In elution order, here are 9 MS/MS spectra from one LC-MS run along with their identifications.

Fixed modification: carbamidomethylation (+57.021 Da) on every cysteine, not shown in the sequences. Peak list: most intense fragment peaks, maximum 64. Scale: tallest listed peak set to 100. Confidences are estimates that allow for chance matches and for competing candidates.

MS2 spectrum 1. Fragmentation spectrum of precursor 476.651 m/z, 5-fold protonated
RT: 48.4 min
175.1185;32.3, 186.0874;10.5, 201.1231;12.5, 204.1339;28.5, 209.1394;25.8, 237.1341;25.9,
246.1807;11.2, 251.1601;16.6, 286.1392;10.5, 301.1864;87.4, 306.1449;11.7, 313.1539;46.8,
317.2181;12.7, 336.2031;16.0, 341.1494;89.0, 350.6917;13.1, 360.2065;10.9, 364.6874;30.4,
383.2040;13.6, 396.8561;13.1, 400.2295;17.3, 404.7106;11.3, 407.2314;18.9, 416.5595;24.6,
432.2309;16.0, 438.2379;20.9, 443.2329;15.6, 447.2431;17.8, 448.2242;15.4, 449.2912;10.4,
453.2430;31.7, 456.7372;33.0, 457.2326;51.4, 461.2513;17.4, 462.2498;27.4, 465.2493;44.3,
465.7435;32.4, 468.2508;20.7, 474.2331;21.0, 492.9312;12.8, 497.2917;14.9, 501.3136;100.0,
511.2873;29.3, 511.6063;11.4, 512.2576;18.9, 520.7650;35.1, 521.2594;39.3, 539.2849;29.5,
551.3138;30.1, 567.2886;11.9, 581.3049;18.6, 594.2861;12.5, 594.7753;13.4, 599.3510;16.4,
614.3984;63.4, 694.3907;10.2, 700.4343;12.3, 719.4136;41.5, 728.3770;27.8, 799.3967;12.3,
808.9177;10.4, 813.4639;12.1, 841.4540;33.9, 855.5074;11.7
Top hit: HVVLIGHAGHPEVEGTM(+15.99)GQIPGK
Est. probability: 0.90
Calculated mass: 2378.2165 Da
Identified fragments:
y2 204.1339
a2 209.1394
b2 237.1341
y3 301.1864
b3 336.2031
b12 3+ 416.5595
b4 449.2912
b10 2+ 511.2873
b15 3+ 511.6063
y6 599.3510

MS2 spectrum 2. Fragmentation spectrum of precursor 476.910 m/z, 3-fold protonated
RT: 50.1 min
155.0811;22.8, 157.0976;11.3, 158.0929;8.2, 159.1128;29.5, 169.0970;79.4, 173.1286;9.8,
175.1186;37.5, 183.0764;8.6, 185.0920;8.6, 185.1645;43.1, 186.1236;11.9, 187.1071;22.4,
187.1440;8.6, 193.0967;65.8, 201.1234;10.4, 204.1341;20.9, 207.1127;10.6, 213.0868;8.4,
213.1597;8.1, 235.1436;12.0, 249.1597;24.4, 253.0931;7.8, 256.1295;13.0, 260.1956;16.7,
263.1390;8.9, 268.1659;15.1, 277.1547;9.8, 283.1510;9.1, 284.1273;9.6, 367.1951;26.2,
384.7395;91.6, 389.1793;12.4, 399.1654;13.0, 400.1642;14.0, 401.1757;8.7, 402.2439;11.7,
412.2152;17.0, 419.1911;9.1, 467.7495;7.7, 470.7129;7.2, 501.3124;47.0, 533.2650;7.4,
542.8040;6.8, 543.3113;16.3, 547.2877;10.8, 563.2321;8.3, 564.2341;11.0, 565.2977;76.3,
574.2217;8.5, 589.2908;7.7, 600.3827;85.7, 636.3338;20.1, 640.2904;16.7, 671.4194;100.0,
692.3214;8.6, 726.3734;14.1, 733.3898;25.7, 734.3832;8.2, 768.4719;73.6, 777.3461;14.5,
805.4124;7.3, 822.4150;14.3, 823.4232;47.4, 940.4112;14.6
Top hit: IVYLYHDSAYGK
Est. probability: 0.90
Calculated mass: 1427.7085 Da
Identified fragments:
a2 185.1645
y2-H2O 186.1236
y2-NH3 187.1071
y2 204.1341
b2 213.1597
y5 2+ 263.1390
y3 367.1951
y7 2+ 389.1793
y8 2+ 470.7129
y6 640.2904
y7 777.3461
y8 940.4112

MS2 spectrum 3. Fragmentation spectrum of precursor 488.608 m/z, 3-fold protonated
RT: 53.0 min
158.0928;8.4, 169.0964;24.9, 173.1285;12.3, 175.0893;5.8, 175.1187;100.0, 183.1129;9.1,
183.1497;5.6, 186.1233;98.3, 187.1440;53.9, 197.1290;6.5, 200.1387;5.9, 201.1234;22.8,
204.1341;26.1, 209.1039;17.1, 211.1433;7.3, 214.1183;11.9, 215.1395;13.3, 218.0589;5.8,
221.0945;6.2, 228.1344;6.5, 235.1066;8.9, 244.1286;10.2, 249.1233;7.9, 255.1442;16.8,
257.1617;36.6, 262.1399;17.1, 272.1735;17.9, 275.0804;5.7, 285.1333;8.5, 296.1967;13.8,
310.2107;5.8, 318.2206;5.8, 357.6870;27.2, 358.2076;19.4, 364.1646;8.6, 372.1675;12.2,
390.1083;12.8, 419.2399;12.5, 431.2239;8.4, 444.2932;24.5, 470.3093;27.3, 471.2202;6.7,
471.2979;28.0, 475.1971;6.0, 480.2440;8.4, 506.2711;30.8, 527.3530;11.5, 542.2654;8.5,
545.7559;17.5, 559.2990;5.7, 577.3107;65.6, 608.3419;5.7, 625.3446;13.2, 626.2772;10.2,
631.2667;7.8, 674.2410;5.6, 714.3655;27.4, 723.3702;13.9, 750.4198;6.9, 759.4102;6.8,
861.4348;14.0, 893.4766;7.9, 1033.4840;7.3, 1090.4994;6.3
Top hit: TLKVEGIDKFEGK
Est. probability: 0.90
Calculated mass: 1462.8031 Da
Identified fragments:
y2-H2O 186.1233
a2 187.1440
b2-H2O 197.1290
y2 204.1341
b2 215.1395
y4 480.2440
y5 608.3419
y11 2+ 625.3446
y6 723.3702
y8 893.4766
Probably mixed in: NVCGGDFHASFPR, charge 3, m/z 488.55; its peaks: y1 175.1187, b2 214.1183, y2 272.1735, y3 419.2399, y4 506.2711, y5 577.3107, y6 714.3655, y7 861.4348, y9 1033.4840

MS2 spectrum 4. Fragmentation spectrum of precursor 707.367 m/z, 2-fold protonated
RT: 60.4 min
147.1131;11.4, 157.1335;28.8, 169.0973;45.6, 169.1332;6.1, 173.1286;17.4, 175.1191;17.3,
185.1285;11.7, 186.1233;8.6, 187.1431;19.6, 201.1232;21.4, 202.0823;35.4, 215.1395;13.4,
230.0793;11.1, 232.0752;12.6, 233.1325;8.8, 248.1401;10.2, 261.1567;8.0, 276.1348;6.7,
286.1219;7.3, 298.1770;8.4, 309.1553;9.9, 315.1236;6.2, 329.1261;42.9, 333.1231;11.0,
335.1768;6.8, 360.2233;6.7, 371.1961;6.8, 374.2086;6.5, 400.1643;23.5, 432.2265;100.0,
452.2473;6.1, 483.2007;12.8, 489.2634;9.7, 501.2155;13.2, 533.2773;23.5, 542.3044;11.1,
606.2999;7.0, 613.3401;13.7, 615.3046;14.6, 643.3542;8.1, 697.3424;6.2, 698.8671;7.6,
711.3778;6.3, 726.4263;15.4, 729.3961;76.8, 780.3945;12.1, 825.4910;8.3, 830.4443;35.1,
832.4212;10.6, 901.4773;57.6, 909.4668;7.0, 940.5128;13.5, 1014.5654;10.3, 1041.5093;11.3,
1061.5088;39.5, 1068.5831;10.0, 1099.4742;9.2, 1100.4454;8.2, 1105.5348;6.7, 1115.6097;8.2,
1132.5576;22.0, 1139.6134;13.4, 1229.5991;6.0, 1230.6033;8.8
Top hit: ALPACATPVTPGMK
Est. probability: 0.99
Calculated mass: 1412.7156 Da
Identified fragments:
y1 147.1131
a2 157.1335
PA internal 169.0973
VT-CO internal 173.1286
b2 185.1285
VT internal 201.1232
AC internal 232.0752
PGM internal 286.1219
TPV internal 298.1770
PAC internal 329.1261
CAT internal 333.1231
y3 335.1768
PACA internal 400.1643
y4 432.2265
PVTPG internal 452.2473
PACAT internal 501.2155
y5 533.2773
y12-H2O 2+ 606.2999
y12 2+ 615.3046
y7-H2O 711.3778
y7 729.3961
y8 830.4443
y9 901.4773
y10 1061.5088
y11 1132.5576
y12 1229.5991
y12 M+1 1230.6033
Probably mixed in: QFAQDVIAPQAAR, charge 2, m/z 707.88; its peaks: y1 175.1191, b2 276.1348, y5 542.3044, y6 613.3401, y7 726.4263, y8 825.4910, y10 1068.5831, y11 1139.6134

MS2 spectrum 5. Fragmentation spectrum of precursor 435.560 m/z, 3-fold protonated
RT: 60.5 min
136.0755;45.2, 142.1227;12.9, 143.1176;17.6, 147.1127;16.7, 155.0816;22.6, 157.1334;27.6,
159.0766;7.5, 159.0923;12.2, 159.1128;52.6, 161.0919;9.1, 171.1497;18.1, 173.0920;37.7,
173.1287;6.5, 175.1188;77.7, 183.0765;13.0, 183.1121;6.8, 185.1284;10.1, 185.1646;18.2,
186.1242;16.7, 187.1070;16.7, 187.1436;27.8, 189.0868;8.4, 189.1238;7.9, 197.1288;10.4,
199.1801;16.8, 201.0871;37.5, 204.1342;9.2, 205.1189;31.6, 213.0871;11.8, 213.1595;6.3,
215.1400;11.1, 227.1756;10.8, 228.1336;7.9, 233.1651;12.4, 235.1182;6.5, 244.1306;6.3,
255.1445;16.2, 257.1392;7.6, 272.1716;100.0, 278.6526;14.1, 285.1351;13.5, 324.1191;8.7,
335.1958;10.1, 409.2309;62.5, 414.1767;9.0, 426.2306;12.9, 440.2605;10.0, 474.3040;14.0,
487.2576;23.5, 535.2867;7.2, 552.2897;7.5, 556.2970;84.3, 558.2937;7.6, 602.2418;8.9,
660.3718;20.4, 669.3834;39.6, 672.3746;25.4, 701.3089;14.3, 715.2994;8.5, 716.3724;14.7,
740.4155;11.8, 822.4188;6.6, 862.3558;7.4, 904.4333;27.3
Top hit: ITSVGMFEHVGK
Est. probability: 0.90
Calculated mass: 1303.6595 Da
Identified fragments:
y1 147.1127
y2-H2O 186.1242
y2-NH3 187.1070
a2 187.1436
b2-H2O 197.1288
y2 204.1342
b2 215.1400
y4 440.2605
y6 716.3724
y8 904.4333

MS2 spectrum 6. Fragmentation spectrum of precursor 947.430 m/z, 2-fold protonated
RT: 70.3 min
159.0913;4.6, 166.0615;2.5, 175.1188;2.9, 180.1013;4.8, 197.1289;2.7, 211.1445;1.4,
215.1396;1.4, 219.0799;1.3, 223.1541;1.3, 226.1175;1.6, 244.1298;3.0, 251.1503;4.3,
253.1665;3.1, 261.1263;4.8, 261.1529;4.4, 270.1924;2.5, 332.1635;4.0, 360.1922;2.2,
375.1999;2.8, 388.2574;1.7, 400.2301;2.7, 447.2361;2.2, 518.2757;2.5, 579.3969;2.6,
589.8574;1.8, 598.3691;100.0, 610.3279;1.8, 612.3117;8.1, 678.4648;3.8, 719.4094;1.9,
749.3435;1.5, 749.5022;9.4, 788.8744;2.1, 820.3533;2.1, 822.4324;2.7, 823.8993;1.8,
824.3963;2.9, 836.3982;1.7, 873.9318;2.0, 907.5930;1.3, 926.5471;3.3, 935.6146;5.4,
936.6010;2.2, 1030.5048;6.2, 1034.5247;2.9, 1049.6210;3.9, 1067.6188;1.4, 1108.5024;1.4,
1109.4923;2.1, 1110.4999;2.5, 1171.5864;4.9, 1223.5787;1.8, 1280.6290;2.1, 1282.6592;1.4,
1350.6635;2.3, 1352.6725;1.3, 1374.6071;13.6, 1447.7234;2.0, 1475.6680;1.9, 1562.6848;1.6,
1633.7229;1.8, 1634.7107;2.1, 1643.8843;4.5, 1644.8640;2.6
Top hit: LM(+15.99)ASTPSCPIAGMADEAR
Est. probability: 0.90
Calculated mass: 1892.8431 Da
Identified fragments:
y1 175.1188
b2-CH4SO 197.1289
b2 261.1263
b3 332.1635
y3 375.1999
y8 820.3533
y10 1030.5048
y13 1374.6071
y14 1475.6680
y15 1562.6848
y16 1633.7229

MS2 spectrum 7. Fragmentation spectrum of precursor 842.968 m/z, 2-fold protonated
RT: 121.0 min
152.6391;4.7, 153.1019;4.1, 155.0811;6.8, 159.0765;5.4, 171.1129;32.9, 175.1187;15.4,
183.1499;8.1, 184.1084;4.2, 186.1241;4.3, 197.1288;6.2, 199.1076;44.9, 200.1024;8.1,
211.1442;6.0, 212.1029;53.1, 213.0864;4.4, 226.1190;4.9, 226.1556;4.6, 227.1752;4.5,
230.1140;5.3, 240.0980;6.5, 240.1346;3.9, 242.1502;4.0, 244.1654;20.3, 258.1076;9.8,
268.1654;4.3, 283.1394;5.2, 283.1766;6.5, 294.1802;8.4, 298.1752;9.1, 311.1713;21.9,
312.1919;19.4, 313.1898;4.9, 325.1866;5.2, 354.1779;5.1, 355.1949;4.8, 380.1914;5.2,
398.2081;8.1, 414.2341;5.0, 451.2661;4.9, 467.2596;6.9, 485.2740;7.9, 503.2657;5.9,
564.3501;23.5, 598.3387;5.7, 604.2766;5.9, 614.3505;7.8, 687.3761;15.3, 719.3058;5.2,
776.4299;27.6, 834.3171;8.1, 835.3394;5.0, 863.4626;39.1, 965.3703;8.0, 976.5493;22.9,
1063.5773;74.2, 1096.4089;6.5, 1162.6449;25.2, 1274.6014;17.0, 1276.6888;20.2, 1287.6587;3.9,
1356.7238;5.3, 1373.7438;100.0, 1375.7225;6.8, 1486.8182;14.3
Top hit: TPLPNVSLSPDILYR
Est. probability: 0.99
Calculated mass: 1683.9196 Da
Identified fragments:
a2 171.1129
y1 175.1187
PL-CO internal 183.1499
PN-CO internal 184.1084
b2 199.1076
PL internal 211.1442
PN internal 212.1029
PD internal 213.0864
IL internal 227.1752
b3-H2O 294.1802
LSP internal 298.1752
PNV internal 311.1713
b3 312.1919
LPN internal 325.1866
y3 451.2661
y4 564.3501
y12 2+ 687.3761
y6 776.4299
y7 863.4626
y8 976.5493
y9 1063.5773
y10 1162.6449
y11 1276.6888
y12-NH3 1356.7238
y12 1373.7438
y13 1486.8182
Probably mixed in: AGALTAIEQINAAGGANGNKFEAVMMDDACEPK, charge 4, m/z 841.89; its peaks: b3 200.1024, y2 244.1654, b5 414.2341, b6 485.2740, y5 604.2766, y6 719.3058, y8 965.3703, y9 1096.4089

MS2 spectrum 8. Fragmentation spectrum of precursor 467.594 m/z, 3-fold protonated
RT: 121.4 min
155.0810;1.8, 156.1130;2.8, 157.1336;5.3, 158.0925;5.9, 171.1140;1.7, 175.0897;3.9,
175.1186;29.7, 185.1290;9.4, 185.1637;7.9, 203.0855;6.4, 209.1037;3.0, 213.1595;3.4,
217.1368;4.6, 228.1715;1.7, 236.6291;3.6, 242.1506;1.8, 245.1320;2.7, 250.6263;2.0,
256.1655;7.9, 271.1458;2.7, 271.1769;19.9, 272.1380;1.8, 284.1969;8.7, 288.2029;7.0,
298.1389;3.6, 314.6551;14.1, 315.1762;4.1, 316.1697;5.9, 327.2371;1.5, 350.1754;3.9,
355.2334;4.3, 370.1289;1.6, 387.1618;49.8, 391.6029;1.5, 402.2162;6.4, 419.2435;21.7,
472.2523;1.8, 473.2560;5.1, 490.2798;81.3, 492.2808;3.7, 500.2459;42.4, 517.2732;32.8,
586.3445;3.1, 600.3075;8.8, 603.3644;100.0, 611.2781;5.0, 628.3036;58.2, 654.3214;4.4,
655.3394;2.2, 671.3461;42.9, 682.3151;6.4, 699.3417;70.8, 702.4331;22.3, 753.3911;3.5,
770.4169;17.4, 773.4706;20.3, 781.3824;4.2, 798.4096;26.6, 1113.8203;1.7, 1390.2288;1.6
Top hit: RDDLQAVIAMLR
Est. probability: 0.99
Calculated mass: 1399.7606 Da
Identified fragments:
IA-CO internal 157.1336
y1-NH3 158.0925
AV internal 171.1140
AM-CO internal 175.0897
y1 175.1186
IA internal 185.1290
VI-CO internal 185.1637
AM internal 203.0855
VI internal 213.1595
ML-CO internal 217.1368
LQ internal 242.1506
ML internal 245.1320
b4 2+ 250.6263
y2-NH3 271.1769
b2 272.1380
AVI internal 284.1969
y2 288.2029
b5 2+ 314.6551
IAM internal 316.1697
b6 2+ 350.1754
AVIA internal 355.2334
b3 387.1618
y3-NH3 402.2162
y3 419.2435
a4 472.2523
y4-NH3 473.2560
y4 490.2798
b4 500.2459
a5 600.3075
y5 603.3644
b5-NH3 611.2781
b5 628.3036
a6 671.3461
b6-NH3 682.3151
b6 699.3417
y6 702.4331
a7 770.4169
y7 773.4706
b7-NH3 781.3824
b7 798.4096

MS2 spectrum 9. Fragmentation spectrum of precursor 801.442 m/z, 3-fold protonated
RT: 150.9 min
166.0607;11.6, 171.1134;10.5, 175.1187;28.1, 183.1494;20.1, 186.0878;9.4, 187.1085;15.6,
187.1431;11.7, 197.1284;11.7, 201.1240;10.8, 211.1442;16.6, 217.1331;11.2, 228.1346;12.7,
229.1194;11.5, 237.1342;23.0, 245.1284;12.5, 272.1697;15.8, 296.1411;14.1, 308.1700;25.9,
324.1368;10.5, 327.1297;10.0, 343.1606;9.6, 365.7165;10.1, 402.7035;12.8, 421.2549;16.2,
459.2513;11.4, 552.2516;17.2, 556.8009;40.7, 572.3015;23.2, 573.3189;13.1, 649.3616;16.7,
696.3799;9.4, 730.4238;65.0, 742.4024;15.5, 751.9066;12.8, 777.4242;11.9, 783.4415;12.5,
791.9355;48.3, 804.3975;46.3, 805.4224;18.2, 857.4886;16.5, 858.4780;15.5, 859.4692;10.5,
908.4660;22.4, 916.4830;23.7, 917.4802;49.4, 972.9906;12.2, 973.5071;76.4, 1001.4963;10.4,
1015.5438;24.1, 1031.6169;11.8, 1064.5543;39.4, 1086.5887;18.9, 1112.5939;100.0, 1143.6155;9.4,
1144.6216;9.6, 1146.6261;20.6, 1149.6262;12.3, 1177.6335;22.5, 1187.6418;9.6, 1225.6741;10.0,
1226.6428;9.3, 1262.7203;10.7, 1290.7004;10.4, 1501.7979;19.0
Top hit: RFSNAVEIFILPPSLTALEER
Est. probability: 0.90
Calculated mass: 2401.3005 Da
Identified fragments:
y1 175.1187
b7 2+ 402.7035
b8 2+ 459.2513
y10 2+ 556.8009
b14-H2O 2+ 777.4242
b7 804.3975
b8 917.4802
y9 1015.5438
b9 1064.5543
y10 1112.5939
b10 1177.6335
y11 1225.6741
a11 1262.7203
b11 1290.7004

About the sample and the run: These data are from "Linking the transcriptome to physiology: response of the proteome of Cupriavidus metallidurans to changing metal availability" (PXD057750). Sample from Cupriavidus metallidurans CH34. The peptides come from proteins digested with trypsin. Fragmentation: HCD; instrument: Orbitrap Exploris 480.